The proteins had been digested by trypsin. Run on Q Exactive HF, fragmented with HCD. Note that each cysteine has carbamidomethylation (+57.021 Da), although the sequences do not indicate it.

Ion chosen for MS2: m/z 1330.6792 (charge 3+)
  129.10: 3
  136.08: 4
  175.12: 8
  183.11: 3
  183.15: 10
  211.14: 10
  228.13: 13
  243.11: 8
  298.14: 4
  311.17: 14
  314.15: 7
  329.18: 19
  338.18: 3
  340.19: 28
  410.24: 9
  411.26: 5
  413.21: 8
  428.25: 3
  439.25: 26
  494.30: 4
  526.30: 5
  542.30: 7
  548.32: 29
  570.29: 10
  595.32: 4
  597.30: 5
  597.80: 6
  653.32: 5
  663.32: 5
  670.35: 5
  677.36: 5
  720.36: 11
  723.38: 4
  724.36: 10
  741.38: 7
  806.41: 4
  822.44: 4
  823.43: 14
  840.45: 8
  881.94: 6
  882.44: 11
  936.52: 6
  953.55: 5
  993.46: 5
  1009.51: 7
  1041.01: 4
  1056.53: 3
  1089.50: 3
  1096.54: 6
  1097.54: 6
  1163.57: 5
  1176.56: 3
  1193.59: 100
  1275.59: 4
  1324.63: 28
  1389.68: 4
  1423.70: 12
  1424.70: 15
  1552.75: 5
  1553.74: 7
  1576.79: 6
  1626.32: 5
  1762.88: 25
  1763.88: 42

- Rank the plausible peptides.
  LNTVNQAVITEDGSGKVESVSVPLEVMPSGQFEPLYR 99%

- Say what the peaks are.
  136.08 = imm. Y, 175.12 = y1, 183.15 = int(PL-CO), 211.14 = int(PL), 228.13 = b2, 243.11 = int(NQ), 311.17 = b3-H2O, 314.15 = int(NQA), 329.18 = b3, 338.18 = y2, 340.19 = int(PLE), 410.24 = b4-H2O, 413.21 = int(VNQA), 428.25 = b4, 439.25 = int(VPLE), 542.30 = b5, 548.32 = y4, 570.29 = int(PLEVM), 597.30 = y10++, 597.80 = y10++ M+1, 653.32 = b6-NH3, 670.35 = b6, 677.36 = y5, 723.38 = b7-H2O, 724.36 = b7-NH3, 741.38 = b7, 822.44 = b8-H2O, 823.43 = b8-NH3, 840.45 = b8, 881.94 = y15++, 882.44 = y15++ M+1, 936.52 = b9-NH3, 1009.51 = y8, 1056.53 = b21-NH3++, 1096.54 = y9, 1097.54 = y9 M+1, 1176.56 = y10-NH3, 1193.59 = y10, 1324.63 = y11, 1423.70 = y12, 1424.70 = b14-H2O, 1552.75 = y13, 1553.74 = y13 M+1, 1762.88 = y15, 1763.88 = y15 M+1

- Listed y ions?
  y1, y2, y4, y5, y8, y9, y10, y11, y12, y13 and y15.